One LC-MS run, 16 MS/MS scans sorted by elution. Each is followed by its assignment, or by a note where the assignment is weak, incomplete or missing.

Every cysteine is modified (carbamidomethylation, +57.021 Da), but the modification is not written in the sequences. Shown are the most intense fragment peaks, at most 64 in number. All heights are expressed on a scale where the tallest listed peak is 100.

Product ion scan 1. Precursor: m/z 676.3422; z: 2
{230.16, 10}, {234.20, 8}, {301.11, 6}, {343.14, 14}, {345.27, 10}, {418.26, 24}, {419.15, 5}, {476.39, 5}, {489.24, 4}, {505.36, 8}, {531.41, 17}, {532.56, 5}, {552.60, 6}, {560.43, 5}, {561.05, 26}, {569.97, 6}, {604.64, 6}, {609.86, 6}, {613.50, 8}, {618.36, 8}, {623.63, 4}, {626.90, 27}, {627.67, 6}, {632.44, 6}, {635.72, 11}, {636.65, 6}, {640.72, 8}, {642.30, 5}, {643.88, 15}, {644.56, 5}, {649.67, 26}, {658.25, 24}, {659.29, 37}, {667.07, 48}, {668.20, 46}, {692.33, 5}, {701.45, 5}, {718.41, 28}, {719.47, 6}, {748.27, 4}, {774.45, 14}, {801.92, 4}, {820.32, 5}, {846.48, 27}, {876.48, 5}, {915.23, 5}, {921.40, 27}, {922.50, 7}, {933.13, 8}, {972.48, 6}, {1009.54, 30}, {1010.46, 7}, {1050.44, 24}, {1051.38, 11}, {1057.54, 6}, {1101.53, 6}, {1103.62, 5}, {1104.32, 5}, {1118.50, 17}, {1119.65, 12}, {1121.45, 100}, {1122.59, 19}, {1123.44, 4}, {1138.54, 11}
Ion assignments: y2 234.20 | y4 476.39 | y6 718.41 | y7 846.48 | y8 1009.54 | y8++ 505.36 | y9 1138.54 | y9++ 569.97 | y10++ 626.90 | b3 343.14 | b6 748.27 | b7 876.48 | b9 1118.50 | y9-NH3 1121.45 | b4-NH3 489.24 | b8-NH3 972.48 | b9-NH3 1101.53 | precursor-H2O++ 667.07 | y6 M+1 719.47 | y8 M+1 1010.46 | b9 M+1 1119.65 | y9-NH3 M+1 1122.59
Likeliest peptide: VNEYKNQIESK
Match probability: 90%
Could also be: -
Modifications: none; Calculated monoisotopic mass: 1350.6779 Da

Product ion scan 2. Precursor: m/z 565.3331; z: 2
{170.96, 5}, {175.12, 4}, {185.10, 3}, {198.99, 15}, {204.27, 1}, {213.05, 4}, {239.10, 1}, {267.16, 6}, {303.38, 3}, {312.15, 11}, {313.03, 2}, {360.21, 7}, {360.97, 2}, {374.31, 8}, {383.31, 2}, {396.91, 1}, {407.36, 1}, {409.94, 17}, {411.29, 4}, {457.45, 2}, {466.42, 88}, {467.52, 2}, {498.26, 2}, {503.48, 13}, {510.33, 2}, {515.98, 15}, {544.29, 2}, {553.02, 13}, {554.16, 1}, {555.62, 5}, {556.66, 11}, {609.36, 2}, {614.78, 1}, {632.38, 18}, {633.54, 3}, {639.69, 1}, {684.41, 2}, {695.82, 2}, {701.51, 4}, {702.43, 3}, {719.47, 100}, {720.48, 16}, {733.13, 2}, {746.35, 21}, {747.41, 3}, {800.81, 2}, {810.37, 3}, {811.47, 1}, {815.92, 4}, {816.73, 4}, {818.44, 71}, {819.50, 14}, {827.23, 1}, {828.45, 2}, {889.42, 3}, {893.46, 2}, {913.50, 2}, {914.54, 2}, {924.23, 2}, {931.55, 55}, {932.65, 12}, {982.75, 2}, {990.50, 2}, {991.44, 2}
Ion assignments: y1 175.12 | y2 303.38 | y3 374.31 | y4 503.48 | y5 632.38 | y6 719.47 | y6++ 360.21 | y7 818.44 | y7++ 409.94 | y8 931.55 | y8++ 466.42 | y9++ 515.98 | b2 198.99 | b3 312.15 | b4 411.29 | b5 498.26 | y6-H2O 701.51 | precursor-H2O++ 556.66 | y5 M+1 633.54 | y6 M+1 720.48 | y7 M+1 819.50 | y8 M+1 932.65
Likeliest peptide: VVIVSEEAKR
Match probability: 99%
Could also be: -
Modifications: none; Calculated monoisotopic mass: 1128.6503 Da

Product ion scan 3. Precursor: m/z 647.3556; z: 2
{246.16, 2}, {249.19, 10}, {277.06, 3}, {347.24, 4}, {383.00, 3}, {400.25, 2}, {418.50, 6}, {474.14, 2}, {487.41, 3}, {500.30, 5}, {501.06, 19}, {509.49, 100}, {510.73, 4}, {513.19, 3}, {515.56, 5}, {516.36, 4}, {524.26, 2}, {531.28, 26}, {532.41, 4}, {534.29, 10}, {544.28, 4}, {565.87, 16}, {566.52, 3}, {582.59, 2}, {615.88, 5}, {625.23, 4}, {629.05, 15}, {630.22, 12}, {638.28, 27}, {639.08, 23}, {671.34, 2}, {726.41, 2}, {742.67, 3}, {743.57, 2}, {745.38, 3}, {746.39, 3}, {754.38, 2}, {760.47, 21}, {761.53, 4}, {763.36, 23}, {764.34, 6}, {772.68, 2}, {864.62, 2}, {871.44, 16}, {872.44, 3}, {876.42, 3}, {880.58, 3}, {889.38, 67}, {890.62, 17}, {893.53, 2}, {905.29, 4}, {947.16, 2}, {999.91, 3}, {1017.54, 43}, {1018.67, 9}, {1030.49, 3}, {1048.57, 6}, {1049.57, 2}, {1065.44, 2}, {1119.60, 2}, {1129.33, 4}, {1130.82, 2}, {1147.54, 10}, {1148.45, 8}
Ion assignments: y2 246.16 | y3 347.24 | y5 531.28 | y7 760.47 | y8 889.38 | y9 1017.54 | y9++ 509.49 | y10++ 565.87 | b2 277.06 | b4 534.29 | b6 763.36 | b7 876.42 | b9 1048.57 | b10 1147.54 | y4-H2O 400.25 | y8-H2O 871.44 | b6-H2O 745.38 | b9-H2O 1030.49 | a2 249.19 | a10 1119.60 | precursor-H2O++ 638.28 | y5 M+1 532.41 | y7 M+1 761.53 | b6 M+1 764.34 | y9 M+1 1018.67 | b9 M+1 1049.57 | b10 M+1 1148.45
Likeliest peptide: YLKENDIATVK
Match probability: 99%
Could also be: -
Modifications: none; Calculated monoisotopic mass: 1292.6976 Da

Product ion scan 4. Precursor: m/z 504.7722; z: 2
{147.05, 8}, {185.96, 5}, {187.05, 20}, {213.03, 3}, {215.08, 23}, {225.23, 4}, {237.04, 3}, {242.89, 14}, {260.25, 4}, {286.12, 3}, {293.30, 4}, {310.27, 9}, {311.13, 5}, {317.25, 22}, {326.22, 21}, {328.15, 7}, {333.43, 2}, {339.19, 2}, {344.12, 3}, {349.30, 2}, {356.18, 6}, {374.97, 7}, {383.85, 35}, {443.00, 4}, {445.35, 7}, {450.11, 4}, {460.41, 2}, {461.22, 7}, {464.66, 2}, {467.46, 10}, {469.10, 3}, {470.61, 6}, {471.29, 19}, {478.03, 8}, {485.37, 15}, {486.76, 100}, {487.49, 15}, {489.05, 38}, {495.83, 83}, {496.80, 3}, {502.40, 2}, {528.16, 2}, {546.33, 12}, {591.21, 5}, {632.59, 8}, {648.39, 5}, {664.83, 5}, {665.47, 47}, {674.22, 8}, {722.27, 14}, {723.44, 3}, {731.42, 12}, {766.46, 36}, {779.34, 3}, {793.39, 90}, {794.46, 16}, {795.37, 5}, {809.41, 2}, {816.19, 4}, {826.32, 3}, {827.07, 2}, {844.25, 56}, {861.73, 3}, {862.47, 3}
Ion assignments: y1 147.05 | y2 260.25 | y3 317.25 | y4 445.35 | y5 502.40 | y6 665.47 | y7 766.46 | y7++ 383.85 | b3 344.12 | y5-NH3 485.37 | y6-NH3 648.39 | b2-H2O 225.23 | b3-H2O 326.22 | b5-H2O 546.33 | b7-H2O 731.42 | a2 215.08 | precursor-H2O++ 495.83
Likeliest peptide: ELTYGQGIK
Match probability: 99%
Could also be: -
Modifications: none; Calculated monoisotopic mass: 1007.5288 Da

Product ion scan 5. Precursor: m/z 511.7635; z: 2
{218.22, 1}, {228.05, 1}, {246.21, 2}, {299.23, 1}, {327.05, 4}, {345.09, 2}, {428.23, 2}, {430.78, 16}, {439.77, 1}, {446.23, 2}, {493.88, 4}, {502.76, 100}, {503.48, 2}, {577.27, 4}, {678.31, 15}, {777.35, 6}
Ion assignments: y6 678.31 | b4 345.09 | y8-H2O++ 430.78 | b3-H2O 228.05 | b4-H2O 327.05 | precursor-H2O++ 502.76
Likeliest peptide: SGTVTMDIAK
Match probability: 99%
Could also be: -
Modifications: none; Calculated monoisotopic mass: 1021.5114 Da

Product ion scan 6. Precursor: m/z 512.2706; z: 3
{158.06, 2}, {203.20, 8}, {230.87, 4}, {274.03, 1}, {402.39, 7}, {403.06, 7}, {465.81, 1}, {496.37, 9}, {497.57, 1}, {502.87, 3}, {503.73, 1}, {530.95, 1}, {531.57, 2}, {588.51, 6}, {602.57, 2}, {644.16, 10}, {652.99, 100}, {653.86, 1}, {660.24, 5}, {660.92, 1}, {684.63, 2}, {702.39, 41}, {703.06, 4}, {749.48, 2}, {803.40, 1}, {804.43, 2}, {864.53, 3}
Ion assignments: y11++ 588.51 | y12++ 652.99 | y13++ 702.39 | a2 203.20 | b6-H2O or y12-H2O++ 644.16
Likeliest peptide: MVENMGGKVETIVK
Match probability: 90%
Could also be: -
Modifications: none; Calculated monoisotopic mass: 1533.7895 Da

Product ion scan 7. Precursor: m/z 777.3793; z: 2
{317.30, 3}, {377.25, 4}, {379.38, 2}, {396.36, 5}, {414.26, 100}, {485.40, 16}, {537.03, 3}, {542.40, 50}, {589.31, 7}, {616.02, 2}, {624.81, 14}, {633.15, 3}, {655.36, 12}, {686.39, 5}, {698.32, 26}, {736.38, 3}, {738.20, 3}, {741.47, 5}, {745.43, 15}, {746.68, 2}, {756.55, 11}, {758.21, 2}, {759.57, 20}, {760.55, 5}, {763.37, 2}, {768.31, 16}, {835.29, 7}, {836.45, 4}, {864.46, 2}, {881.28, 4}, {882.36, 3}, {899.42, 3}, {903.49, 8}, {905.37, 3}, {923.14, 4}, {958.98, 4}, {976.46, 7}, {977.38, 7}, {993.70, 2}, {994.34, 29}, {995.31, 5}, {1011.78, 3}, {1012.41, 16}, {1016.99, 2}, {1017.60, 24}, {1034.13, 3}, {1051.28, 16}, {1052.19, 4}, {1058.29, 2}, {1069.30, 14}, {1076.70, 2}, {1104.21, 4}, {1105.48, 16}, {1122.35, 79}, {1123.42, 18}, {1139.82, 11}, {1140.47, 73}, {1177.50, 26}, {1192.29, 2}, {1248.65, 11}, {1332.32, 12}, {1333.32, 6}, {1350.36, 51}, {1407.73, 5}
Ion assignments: y3 317.30 | y4 414.26 | y5 485.40 | y6 542.40 | y7 655.36 | y8 756.55 | y9 903.49 | y10 1017.60 | y11 1177.50 | y11++ 589.31 | y12 1248.65 | y12++ 624.81 | y13++ 698.32 | b4 377.25 | b5 537.03 | b8 899.42 | b9 1012.41 | b10 1069.30 | b11 1140.47 | b13 1350.36 | b14 1407.73 | y4-H2O 396.36 | b6-H2O 633.15 | b8-H2O 881.28 | b9-H2O 994.34 | b10-H2O 1051.28 | b11-H2O 1122.35 | precursor-H2O++ 768.31 | b10-H2O M+1 1052.19
Likeliest peptide: ASFACNM(ox)TLGAPIGK
Match probability: 99%
Could also be: -
Modifications: oxidation on M7; Calculated monoisotopic mass: 1552.7378 Da

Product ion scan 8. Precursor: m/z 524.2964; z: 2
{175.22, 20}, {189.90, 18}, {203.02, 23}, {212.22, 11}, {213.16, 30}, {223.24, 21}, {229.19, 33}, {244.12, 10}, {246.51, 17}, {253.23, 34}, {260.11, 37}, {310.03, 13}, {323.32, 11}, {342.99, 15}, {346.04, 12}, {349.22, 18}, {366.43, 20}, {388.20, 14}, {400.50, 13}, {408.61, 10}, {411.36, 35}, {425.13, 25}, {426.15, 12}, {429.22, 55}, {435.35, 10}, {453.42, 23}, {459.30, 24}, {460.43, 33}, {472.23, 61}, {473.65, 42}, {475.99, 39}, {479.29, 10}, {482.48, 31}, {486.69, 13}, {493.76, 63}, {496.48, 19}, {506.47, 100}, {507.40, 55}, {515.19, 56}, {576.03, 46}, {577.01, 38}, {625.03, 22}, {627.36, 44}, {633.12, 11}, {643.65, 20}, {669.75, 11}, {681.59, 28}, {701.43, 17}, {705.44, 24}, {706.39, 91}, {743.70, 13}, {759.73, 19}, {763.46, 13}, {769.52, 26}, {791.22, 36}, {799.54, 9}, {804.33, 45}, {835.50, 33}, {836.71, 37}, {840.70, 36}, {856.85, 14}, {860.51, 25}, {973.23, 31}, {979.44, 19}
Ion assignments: y1 175.22 | y4 472.23 | y6 706.39 | y7 835.50 | b2 213.16 | b4 429.22 | y2-H2O 244.12 | precursor-H2O++ 515.19
Likeliest peptide: IVESFPISR
Match probability: 95%
Could also be: -
Modifications: none; Calculated monoisotopic mass: 1046.5760 Da

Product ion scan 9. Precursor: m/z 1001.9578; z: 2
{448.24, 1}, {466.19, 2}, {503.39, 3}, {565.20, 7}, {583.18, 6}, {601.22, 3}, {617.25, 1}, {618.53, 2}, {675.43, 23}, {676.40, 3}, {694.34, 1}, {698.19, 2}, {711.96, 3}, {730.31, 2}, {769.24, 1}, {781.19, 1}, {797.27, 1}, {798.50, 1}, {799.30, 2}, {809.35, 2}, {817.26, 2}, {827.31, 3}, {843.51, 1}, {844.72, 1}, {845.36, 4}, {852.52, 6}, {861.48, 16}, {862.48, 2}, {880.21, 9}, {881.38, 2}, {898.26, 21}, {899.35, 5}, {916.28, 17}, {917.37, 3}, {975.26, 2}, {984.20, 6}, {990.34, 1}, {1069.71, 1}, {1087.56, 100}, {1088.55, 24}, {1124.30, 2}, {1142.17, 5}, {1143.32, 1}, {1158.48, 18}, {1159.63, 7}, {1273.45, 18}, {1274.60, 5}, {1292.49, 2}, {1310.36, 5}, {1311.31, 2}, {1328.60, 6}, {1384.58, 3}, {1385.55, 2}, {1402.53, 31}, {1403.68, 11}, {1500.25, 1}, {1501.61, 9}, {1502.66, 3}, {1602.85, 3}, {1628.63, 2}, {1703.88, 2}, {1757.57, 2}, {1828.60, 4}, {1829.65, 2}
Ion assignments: y4 503.39 | y6 675.43 | y7 861.48 | y8 990.34 | y9 1087.56 | y10 1158.48 | y11 1273.45 | y12 1402.53 | y13 1501.61 | y14 1602.85 | y15 1703.88 | y15++ 852.52 | b7 730.31 | b8 845.36 | b9 916.28 | b12 1328.60 | b15 1628.63 | b17 1828.60 | y12-H2O 1384.58 | b6-H2O 583.18 | b8-H2O 827.31 | b9-H2O 898.26 | b12-H2O 1310.36 | y6 M+1 676.40 | y7 M+1 862.48 | b9-H2O M+1 899.35 | b9 M+1 917.37 | y9 M+1 1088.55 | y10 M+1 1159.63 | y11 M+1 1274.60 | b12-H2O M+1 1311.31 | y12 M+1 1403.68 | y13 M+1 1502.66 | b17 M+1 1829.65
Likeliest peptide: EAVTTVEDAPEWGDQEAR
Match probability: 98%
Could also be: -
Modifications: none; Calculated monoisotopic mass: 2001.8916 Da

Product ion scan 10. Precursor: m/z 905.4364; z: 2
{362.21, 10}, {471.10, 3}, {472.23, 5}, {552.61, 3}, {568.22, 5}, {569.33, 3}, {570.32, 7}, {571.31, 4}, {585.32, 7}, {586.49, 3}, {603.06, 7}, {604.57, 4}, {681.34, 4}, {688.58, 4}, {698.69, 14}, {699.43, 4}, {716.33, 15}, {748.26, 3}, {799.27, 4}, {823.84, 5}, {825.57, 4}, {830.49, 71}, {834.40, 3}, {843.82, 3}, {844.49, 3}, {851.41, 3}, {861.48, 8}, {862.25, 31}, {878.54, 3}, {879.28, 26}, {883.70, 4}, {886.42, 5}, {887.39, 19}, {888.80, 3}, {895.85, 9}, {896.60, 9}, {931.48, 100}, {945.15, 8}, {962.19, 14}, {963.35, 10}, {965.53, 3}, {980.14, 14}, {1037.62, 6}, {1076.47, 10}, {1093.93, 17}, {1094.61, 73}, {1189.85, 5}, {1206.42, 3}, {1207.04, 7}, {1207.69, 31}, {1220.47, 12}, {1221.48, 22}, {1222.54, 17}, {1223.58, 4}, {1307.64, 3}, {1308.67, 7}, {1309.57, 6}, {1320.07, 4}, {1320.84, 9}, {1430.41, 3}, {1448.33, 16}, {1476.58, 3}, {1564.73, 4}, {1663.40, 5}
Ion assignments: y3 362.21 | y7 830.49 | y8 931.48 | y9 1094.61 | y10 1207.69 | y11 1320.84 | y13 1564.73 | b5 603.06 | b6 716.33 | b7 879.28 | b8 980.14 | b10 1206.42 | y9-H2O 1076.47 | b4-H2O 472.23 | b5-H2O 585.32 | b6-NH3 699.43 | b7-H2O 861.48 | b7-NH3 862.25 | a7 851.41 | a11 1307.64 | precursor-H2O++ 896.60 | b5-H2O M+1 586.49
Likeliest peptide: MNDELLYTPEEISQK
Match probability: 99%
Could also be: -
Modifications: none; Calculated monoisotopic mass: 1808.8502 Da

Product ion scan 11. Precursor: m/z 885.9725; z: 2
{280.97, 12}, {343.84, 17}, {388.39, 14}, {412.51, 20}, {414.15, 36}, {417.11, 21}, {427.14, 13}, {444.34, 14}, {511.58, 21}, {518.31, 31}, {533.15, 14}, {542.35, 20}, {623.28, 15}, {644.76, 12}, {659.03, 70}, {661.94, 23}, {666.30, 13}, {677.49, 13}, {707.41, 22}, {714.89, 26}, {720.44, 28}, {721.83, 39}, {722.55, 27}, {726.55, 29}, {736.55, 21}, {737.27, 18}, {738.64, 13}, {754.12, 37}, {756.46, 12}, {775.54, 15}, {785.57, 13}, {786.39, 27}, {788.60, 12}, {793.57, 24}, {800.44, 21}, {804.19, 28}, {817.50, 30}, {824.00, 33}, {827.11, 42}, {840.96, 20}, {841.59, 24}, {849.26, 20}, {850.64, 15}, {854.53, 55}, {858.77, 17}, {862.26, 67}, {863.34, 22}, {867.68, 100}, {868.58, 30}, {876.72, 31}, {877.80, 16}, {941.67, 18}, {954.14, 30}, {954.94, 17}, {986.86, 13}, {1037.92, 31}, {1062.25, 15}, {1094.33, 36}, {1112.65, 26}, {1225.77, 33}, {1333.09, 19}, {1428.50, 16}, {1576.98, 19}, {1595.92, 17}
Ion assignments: y12 1225.77 | b8 817.50 | a5 518.31 | b6 or y6 659.03 | y11 or b11 1112.65 | precursor-H2O++ 876.72
Likeliest peptide: DGEMIIGTPVVENAVVK
Match probability: 45%
Could also be: -

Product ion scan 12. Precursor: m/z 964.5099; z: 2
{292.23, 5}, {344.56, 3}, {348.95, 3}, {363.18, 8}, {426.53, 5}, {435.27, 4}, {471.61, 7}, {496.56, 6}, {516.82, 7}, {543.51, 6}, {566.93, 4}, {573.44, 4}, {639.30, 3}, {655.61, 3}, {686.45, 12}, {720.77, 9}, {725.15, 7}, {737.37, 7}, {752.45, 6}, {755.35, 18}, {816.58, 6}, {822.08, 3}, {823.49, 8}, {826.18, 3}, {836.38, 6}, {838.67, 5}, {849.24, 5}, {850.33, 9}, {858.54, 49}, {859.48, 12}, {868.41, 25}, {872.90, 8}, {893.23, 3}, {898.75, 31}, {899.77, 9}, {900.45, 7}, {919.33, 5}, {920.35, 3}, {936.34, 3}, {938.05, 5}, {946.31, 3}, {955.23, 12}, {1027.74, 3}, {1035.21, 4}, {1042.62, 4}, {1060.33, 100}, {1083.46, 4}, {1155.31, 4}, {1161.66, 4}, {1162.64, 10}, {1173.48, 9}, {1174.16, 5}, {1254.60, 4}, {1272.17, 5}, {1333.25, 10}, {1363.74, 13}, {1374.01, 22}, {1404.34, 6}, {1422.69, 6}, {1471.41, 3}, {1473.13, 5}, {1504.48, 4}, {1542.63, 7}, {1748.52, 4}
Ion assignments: y10 1060.33 | y11 1173.48 | y16++ 858.54 | b7 755.35 | b8 868.41 | b14 1422.69 | y12-H2O 1254.60 | b3-H2O 292.23 | b6-NH3 639.30 | b7-H2O 737.37 | b8-H2O 850.33
Likeliest peptide: VLPNMTVLSPADAIETEK
Match probability: 90%
Could also be: -
Modifications: none; Calculated monoisotopic mass: 1926.9972 Da

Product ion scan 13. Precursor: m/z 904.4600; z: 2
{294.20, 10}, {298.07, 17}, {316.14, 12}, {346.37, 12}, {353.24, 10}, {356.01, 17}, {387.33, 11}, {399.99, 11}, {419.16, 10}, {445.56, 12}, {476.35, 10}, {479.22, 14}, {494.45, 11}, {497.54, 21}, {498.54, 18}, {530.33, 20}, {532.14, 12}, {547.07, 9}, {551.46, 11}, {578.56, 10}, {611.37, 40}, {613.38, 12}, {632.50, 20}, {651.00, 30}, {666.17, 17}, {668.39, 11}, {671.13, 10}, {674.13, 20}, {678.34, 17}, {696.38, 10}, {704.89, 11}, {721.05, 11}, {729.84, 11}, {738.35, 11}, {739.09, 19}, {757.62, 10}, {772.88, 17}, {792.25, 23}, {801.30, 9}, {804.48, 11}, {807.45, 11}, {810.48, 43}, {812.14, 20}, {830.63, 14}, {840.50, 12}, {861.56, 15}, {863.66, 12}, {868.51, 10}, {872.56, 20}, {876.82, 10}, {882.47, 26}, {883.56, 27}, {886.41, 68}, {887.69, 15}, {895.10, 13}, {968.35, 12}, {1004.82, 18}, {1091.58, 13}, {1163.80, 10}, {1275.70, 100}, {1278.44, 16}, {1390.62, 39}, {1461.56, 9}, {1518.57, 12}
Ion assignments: y4 346.37 | y6 530.33 | y8 792.25 | y11 1091.58 | y13 1275.70 | y14 1390.62 | y15 1461.56 | y16 1518.57 | y17++ 810.48 | b9 804.48 | b13 1278.44
Likeliest peptide: STTGADPSSVIFDAIGAAK
Match probability: 99%
Could also be: -
Modifications: none; Calculated monoisotopic mass: 1806.9000 Da

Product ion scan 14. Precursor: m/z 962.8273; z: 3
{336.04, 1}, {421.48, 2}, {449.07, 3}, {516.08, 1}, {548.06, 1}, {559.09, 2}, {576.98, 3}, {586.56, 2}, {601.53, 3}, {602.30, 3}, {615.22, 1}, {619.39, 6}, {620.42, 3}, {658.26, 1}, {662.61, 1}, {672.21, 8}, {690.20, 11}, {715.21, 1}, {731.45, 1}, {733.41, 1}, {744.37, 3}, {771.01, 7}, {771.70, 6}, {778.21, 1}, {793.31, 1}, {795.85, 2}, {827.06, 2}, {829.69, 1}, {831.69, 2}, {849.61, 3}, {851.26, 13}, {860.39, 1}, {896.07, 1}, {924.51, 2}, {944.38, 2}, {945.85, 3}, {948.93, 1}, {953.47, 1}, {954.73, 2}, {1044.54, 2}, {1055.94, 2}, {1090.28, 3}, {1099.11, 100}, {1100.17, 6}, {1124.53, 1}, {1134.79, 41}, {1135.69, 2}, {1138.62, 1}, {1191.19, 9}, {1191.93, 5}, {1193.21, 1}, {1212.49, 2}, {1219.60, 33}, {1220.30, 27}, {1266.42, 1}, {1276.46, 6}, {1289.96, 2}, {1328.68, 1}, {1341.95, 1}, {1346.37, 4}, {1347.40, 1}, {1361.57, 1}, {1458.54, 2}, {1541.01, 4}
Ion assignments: y14 1541.01 | y14++ 771.01 | y20++ 1099.11 | y21++ 1134.79 | y22++ 1191.19 | y23++ 1219.60 | y24++ 1276.46 | y24+++ 851.26 | b4 449.07 | b6 619.39 | b7 690.20 | y20-H2O++ 1090.28 | b7-H2O 672.21 | b6 M+1 620.42
Likeliest peptide: DGYIGLAPMTDLVPQDVQDKVNEVAAK
Match probability: 90%
Could also be: -
Modifications: none; Calculated monoisotopic mass: 2885.4481 Da

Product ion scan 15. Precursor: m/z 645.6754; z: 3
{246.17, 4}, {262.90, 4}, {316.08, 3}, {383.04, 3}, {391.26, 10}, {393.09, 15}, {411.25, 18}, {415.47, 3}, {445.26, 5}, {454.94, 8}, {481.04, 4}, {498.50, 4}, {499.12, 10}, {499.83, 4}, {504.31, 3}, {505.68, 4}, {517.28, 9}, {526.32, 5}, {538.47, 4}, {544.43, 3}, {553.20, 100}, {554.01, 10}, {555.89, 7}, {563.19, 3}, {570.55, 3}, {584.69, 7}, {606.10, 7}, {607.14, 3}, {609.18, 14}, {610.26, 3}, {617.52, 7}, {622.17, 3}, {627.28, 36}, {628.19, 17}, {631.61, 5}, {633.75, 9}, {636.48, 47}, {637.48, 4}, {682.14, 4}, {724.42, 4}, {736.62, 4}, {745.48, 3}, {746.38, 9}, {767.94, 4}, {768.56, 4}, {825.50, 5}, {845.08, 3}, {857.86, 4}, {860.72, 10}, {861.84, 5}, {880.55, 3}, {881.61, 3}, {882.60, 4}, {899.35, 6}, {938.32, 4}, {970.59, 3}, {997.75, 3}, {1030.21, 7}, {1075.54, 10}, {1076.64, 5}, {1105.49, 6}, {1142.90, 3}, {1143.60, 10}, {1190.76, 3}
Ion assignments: y2 246.17 | y5 609.18 | y6 724.42 | y8 938.32 | y14++ 746.38 | b4 445.26 | b7 768.56 | b10 997.75 | b10++ 499.12 | a6 627.28 | y5 M+1 610.26
Likeliest peptide: TTEIPILGTAITDYEAAR
Match probability: 90%
Could also be: -
Modifications: none; Calculated monoisotopic mass: 1933.9997 Da

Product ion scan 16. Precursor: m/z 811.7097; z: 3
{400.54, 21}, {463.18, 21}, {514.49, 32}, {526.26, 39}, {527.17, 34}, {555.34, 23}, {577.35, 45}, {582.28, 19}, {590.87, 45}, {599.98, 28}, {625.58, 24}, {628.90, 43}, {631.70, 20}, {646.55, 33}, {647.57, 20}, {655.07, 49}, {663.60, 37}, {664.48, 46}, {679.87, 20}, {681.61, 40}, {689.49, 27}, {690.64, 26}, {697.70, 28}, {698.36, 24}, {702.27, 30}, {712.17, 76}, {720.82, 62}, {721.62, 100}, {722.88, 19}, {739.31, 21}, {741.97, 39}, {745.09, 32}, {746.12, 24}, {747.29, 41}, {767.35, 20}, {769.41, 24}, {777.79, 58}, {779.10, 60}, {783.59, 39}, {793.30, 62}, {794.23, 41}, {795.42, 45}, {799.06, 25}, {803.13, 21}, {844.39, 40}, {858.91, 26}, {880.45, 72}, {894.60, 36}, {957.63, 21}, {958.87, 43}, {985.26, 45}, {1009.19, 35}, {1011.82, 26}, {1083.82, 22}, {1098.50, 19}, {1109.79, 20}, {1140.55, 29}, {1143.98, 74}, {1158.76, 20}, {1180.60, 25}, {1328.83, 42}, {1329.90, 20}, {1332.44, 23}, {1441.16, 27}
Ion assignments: y6 646.55 | y13++ 689.49 | b6 664.48 | b7 795.42 | b11 1332.44 | b12++ 702.27 | b15++ 858.91 | b16++ 894.60 | b17++ 958.87 | b21++ 1143.98 | b14-H2O++ 793.30 | a7 767.35
Likeliest peptide: NYTGDIMNFEM(ox)AAELAEAEGIK
Match probability: 40%
Could also be: NYTGDIM(ox)NFEMAAELAEAEGIK - 20%

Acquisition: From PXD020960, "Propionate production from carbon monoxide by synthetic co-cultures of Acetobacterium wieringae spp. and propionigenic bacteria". Species in the dataset: Acetobacterium wieringae and Anaerotignum neopropionicum DSM 3847. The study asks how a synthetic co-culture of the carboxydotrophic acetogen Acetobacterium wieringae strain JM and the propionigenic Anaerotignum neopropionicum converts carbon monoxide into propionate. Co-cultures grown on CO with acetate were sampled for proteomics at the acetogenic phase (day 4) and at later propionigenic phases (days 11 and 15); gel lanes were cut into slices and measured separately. Experimental condition: strain: Acetobacterium wieringae strain JM + Anaerotignum neopropionicum DSM 3847; material: cell pellet; treatment: carbon monoxide with 20 mM acetate; medium: basal medium with 1 mM formate, 0.1 g/L yeast extract, 20 mM acetate, CO/N2/CO2 (50:30:20) headspace; time: day 15; extract: SDS lysate, in-gel trypsin digest; fraction: gel slice 3. Digestion was done with trypsin. Recorded with CID fragmentation (instrument: LTQ Orbitrap). Expect fragment mass errors of up to 0.5 m/z.